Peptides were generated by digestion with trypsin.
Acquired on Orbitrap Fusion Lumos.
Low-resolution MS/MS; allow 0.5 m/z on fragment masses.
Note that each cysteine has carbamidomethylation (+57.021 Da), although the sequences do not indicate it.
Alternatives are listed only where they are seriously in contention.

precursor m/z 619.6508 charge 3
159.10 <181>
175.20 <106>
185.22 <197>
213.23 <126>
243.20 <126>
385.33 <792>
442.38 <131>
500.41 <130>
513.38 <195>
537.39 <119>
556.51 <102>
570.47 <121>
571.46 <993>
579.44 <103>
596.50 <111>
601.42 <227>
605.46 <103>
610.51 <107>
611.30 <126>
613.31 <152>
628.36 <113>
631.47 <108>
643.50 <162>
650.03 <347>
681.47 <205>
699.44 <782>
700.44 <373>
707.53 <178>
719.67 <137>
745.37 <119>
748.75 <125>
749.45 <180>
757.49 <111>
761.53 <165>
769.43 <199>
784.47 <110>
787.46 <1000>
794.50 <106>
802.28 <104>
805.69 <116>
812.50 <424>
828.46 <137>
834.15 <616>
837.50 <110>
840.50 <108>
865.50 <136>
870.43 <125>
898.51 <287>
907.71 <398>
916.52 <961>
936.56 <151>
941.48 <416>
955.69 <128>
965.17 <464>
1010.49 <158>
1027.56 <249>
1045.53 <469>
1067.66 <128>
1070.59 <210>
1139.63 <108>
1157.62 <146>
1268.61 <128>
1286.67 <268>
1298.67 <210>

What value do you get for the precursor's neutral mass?
1855.931 Da, which is the difference m/z − 1.00728 multiplied by 3.

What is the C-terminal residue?
Arginine, symbol R.

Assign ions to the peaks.
159.10 immonium W, 175.20 y1+, 385.33 y3+, 442.38 b4+, 513.38 b5+, 570.47 b6+ or b11-H2O++, 571.46 y4+, 579.44 b11++, 681.47 b7-H2O+, 699.44 b7+, 700.44 y5+, 769.43 y6-H2O+, 787.46 y6+, 794.50 b8-H2O+, 812.50 b8+, 898.51 y7-H2O+, 916.52 y7+, 941.48 b9+, 1027.56 y8-H2O+, 1045.53 y8+, 1070.59 b10+, 1139.63 b11-H2O+, 1157.62 b11+, 1268.61 b12-H2O+, 1286.67 b12+

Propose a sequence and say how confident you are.
AKELAGELEESEWPIR
Probability: 0.99

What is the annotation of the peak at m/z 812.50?
m/z 812.50, ion b8+, the first 8 residues (AKELAGEL), charge 1+.

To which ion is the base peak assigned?
The m/z 787.46 peak is y6+, meaning the last 6 residues (SEWPIR), charge 1+.